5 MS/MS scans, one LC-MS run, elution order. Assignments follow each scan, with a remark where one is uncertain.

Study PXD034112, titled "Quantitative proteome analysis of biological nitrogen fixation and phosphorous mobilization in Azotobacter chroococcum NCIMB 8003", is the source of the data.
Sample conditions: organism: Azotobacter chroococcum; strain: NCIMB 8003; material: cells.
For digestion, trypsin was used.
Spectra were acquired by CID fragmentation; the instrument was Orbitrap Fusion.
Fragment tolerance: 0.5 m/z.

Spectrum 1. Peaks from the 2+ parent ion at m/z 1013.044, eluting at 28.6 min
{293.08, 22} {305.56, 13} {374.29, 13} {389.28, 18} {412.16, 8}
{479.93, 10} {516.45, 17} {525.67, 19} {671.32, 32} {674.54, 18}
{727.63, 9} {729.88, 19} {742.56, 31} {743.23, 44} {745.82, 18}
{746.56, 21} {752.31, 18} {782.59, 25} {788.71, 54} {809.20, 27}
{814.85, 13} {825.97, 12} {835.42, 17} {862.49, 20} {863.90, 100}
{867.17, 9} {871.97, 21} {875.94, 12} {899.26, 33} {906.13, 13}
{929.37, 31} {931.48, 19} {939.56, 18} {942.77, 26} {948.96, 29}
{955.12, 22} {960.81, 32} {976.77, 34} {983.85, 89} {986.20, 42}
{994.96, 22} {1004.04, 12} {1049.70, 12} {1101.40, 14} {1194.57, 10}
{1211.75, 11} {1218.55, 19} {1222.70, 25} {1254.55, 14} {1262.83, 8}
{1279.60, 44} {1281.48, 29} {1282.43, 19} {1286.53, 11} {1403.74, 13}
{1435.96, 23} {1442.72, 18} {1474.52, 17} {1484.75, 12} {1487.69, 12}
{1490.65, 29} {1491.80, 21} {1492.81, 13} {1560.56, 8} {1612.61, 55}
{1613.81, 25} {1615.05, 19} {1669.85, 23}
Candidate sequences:
- KVAIIGYGSQGHAHAC[Carbamidomethyl]NLK selected as M+1: high, 99%
PTMs: carbamidomethylation on C16 | Matched intensity: 28% | Order taken from the database: K1-V2, I5-G6, S9-H12, H14-A15, N17-K19
Fragment matches:
374.29 → y3
412.16 → b4
727.63 → b7-H2O
742.56 → y6
825.97 → b16^2+
863.90 → y16^2+
899.26 → y17^2+
939.56 → b18^2+ or y18-H2O^2+
1194.57 → b12-NH3
1211.75 → b12
1222.70 → y11
1262.83 → y12-NH3
1279.60 → y12
1442.72 → y13
1490.65 → b15
1491.80 → b15 13C
1612.61 → y15

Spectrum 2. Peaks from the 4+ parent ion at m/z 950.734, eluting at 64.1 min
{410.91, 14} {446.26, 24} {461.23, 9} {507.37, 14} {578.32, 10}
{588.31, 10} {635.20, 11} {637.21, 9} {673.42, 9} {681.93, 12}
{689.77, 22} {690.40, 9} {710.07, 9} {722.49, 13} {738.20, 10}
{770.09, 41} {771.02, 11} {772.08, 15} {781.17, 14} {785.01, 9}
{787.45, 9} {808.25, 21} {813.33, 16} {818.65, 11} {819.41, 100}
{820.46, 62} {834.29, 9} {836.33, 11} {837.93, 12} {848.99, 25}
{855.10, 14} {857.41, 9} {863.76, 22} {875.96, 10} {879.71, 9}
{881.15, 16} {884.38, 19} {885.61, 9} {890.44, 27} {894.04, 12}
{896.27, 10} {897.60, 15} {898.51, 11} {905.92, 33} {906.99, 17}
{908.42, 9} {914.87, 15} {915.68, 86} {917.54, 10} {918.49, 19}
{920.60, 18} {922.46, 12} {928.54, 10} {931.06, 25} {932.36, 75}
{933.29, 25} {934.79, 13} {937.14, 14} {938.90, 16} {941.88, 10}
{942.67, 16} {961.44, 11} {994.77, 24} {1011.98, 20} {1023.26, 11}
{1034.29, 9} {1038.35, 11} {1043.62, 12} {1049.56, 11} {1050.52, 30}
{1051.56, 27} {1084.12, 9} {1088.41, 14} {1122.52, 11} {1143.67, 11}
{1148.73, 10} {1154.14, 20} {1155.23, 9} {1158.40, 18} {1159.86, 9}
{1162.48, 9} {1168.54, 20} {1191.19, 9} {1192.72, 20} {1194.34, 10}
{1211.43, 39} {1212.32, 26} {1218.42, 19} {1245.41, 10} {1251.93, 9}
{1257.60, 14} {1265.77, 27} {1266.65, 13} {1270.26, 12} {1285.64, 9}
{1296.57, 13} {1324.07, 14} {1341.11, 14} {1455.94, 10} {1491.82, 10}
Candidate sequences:
- GREVLDSRGNPTVEADVILDN[Deamidated]GIIGSAC[Carbamidomethyl]APSGASTGSR: low, 55%
- GREVLDSRGNPTVEADVILDNGIIGSAC[Carbamidomethyl]APSGASTGSR selected as M+1: very low, 20%
- GREVLDSRGNPTVEADVLLDNGIIGSAC[Carbamidomethyl]APSGASTGSR selected as M+1: very low, 5%
- GREVLDSRGN[Deamidated]PTVEADVILDNGIIGSAC[Carbamidomethyl]APSGASTGSR: very low, 5%
Fragment matches (top candidate):
507.37 → y5
578.32 → y6
635.20 → y7
722.49 → y8
819.41 → y9
820.46 → y9 13C
848.99 → b16^2+
890.44 → y10
1050.52 → y11
1211.43 → b23^2+
1265.77 → y14 or b12-NH3
1455.94 → b28^2+
1491.82 → y16

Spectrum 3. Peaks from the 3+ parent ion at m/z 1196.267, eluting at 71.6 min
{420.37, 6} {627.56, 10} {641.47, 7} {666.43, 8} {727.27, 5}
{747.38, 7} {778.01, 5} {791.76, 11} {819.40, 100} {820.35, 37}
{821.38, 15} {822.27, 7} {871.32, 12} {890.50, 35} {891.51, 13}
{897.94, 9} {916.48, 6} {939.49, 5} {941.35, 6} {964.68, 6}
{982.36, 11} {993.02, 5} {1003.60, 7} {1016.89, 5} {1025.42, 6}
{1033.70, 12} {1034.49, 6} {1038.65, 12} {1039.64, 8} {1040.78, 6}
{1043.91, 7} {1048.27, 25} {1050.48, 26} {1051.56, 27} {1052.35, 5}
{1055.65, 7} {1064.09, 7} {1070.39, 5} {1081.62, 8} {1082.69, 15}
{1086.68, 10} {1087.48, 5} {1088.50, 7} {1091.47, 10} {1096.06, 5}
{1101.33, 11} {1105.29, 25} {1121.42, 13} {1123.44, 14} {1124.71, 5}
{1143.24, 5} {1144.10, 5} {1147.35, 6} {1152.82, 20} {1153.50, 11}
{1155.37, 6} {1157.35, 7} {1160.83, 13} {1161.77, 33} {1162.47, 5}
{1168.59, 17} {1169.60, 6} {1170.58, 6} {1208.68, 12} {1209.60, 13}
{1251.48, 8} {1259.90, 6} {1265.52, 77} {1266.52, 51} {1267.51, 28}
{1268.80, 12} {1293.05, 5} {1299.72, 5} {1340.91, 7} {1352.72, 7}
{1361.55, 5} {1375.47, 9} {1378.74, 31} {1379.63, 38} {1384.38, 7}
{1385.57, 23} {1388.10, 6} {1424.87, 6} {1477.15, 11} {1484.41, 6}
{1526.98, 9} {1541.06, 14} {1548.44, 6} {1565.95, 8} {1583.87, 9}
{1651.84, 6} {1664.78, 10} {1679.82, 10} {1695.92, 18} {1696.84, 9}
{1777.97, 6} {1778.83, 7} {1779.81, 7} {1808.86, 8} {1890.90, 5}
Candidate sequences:
- EVLDSRGNPTVEADVILDN[Deamidated]GIIGSAC[Carbamidomethyl]APSGASTGSR: low, 60%
- EVLDSRGNPTVEADVLLDN[Deamidated]GIIGSAC[Carbamidomethyl]APSGASTGSR: very low, 20%
The sequence fits with Ile and with Leu.
Fragment matches (top candidate):
420.37 → y4
791.76 → b15^2+
819.40 → y9
820.35 → y9 13C
871.32 → b8
890.50 → y10
891.51 → y10 13C
1050.48 → y11
1051.56 → b10-H2O
1082.69 → y33^3+
1096.06 → b21-H2O^2+
1105.29 → b21^2+
1121.42 → y12
1152.82 → b22-H2O^2+
1161.77 → b22^2+
1168.59 → b11
1169.60 → b11 13C
1208.68 → y13
1265.52 → y14
1266.52 → y14 13C
1378.74 → y15
1477.15 → b29^2+
1541.06 → b31^2+
1565.95 → y32^2+
1679.82 → y34^2+
1695.92 → b16
1696.84 → b16 13C
1808.86 → b17

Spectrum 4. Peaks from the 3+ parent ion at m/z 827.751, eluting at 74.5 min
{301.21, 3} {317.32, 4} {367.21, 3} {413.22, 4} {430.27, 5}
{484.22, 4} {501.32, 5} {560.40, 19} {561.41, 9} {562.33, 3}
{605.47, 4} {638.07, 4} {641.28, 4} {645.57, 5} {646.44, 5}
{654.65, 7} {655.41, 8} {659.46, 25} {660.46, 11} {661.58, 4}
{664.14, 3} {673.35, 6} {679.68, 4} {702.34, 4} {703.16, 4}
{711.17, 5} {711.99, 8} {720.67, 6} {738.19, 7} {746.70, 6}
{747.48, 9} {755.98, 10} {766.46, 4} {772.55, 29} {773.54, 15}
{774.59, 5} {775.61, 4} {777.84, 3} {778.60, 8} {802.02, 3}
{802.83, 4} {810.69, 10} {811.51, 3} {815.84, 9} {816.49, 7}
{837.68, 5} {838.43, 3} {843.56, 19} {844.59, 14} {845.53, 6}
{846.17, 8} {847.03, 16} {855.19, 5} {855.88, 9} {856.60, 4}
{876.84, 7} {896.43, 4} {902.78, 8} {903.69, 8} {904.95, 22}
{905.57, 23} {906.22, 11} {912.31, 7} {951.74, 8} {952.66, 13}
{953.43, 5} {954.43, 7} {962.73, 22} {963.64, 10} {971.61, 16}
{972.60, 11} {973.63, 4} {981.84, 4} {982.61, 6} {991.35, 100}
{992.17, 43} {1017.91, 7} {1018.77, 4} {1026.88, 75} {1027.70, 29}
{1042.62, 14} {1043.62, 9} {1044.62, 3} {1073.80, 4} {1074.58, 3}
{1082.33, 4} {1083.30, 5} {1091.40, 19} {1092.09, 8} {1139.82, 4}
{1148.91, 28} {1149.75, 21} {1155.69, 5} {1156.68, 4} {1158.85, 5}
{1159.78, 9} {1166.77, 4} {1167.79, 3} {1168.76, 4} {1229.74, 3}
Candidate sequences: unknown

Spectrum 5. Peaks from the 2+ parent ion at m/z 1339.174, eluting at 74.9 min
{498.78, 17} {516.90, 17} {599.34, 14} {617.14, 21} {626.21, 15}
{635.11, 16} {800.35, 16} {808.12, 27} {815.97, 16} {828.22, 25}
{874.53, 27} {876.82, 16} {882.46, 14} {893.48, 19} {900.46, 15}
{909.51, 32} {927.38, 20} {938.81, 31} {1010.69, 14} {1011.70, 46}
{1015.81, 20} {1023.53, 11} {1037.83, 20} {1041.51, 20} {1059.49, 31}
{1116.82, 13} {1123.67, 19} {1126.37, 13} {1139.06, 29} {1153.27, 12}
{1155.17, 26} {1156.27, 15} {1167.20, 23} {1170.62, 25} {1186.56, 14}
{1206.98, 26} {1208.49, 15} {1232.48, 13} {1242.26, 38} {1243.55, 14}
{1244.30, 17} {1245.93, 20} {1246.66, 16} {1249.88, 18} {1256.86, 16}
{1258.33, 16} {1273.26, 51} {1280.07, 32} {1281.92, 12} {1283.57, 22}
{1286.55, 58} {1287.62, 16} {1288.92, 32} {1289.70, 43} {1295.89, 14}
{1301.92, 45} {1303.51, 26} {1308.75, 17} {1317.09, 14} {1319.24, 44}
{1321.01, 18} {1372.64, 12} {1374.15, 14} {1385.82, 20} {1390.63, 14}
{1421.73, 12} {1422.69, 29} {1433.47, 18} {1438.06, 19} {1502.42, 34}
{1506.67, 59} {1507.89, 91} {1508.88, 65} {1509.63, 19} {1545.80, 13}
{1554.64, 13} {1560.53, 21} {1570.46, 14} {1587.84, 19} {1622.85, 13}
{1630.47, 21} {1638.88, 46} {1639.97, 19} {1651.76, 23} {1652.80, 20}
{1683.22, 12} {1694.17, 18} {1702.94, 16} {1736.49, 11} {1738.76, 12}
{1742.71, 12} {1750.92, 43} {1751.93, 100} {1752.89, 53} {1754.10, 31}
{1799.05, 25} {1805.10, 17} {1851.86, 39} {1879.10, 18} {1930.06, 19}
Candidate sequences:
- TGN[Deamidated]QDTPLVLMGYYNPIYAYGVAR: very low, 25%
- TGNQ[Deamidated]DTPLVLMGYYNPIYAYGVAR: very low, 10%
Same sequence; the site is what is uncertain.
Fragment matches (top candidate):
800.35 → a8
828.22 → b8
909.51 → b9-H2O
927.38 → b9
1023.53 → b10-NH3
1123.67 → y10
1286.55 → y11
1287.62 → y11 13C
1288.92 → y23^2+
1506.67 → y13
1554.64 → b14
1651.76 → b15-NH3
1652.80 → b15-NH3 13C
1750.92 → y15